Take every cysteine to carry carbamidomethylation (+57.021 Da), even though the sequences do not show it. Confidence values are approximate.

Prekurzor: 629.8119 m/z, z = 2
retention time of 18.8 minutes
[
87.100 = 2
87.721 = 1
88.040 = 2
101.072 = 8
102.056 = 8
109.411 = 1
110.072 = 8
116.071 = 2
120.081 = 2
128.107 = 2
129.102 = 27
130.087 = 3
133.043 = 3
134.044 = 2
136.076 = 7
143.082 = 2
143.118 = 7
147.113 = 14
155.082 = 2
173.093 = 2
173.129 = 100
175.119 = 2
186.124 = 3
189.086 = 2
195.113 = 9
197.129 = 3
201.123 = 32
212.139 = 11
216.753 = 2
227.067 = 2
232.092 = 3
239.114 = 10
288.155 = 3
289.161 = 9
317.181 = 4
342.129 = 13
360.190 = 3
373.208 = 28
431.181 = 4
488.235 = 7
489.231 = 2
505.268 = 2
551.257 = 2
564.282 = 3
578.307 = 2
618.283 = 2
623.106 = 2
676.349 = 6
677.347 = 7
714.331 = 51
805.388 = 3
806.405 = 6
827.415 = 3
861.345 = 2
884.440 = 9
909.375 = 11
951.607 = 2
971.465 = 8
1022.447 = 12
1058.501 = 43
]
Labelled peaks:
147.113 y1+
373.208 y3+
488.235 y4+
714.331 y6+
827.415 y7+
884.440 y8+
971.465 y9+
1058.501 y10+
201.123 b2+
288.155 b3+
129.102 y1-H2O+
130.087 y1-NH3+
173.129 a2+
232.092 internal SSG
342.129 internal PED
88.040 D immonium
102.056 E immonium
Candidates:
#1 TVSSGLPEDPEK (prob. 0.99)
Modifications: none
Elemental formula: C53H87N13O22
Mass error: +0.3 ppm
Bonds covered: 8 of 11
Order not shown by the fragments: T1-V2, P7-E8, P10-E11

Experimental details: Derived from Homo sapiens. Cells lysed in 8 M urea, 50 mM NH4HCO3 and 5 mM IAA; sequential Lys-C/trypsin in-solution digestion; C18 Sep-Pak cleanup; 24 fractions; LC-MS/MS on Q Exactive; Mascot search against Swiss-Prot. Recorded for this sample: run type: fraction series; strain: MHCC97H; material: cells; health: hepatocellular carcinoma; method: Q Exactive, data-dependent LC-MS/MS; fraction: fraction 15. The peptide ions were fragmented by HCD.